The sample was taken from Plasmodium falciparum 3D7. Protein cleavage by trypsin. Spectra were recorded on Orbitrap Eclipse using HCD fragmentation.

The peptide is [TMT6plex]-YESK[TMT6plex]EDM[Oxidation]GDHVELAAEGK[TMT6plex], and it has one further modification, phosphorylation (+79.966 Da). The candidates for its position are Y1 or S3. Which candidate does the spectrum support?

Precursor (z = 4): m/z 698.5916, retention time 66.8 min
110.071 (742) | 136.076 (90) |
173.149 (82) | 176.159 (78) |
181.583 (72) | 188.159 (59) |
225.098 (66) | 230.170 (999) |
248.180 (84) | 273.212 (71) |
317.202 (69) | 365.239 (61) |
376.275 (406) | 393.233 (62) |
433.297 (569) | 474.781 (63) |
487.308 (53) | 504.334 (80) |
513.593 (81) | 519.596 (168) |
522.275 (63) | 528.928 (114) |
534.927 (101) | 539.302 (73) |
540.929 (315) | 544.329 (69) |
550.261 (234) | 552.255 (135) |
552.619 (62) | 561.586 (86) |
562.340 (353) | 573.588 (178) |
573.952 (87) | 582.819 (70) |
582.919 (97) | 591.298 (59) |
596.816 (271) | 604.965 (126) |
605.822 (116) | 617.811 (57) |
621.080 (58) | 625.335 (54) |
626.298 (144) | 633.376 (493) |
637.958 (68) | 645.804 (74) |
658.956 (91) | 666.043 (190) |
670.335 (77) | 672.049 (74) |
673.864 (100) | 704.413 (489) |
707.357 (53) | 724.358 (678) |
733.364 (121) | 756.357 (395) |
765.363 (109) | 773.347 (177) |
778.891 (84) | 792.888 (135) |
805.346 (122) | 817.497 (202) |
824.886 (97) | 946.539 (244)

The site is S3: [TMT6plex]-YES[Phospho]K[TMT6plex]EDM[Oxidation]GDHVELAAEGK[TMT6plex]. Evidence: b1 at 393.233 and b2 at 522.275. Fits S3. Does not fit Y1.

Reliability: near certain, 99%
Assignments:
376.275 → y1
433.297 → y2
562.340 → y3
633.376 → y4
704.413 → y5
817.497 → y6
946.539 → y7
393.233 → b1
522.275 → b2
645.804 → b6^2
805.346 → b9^2
582.919 → b10^3
658.956 → b12^3
544.329 → y3-H2O
591.298 → b3-H3PO4
474.781 → b4-H3PO4^2
539.302 → b5-H3PO4^2
596.816 → b6-H3PO4^2
670.335 → b7-H3PO4^2
756.357 → b9-H3PO4^2
824.886 → b10-H3PO4^2
365.239 → a1
487.308 → internal-K[TMT6plex]E
110.071 → Imm-H
136.076 → Imm-Y
230.170 → cleaved tag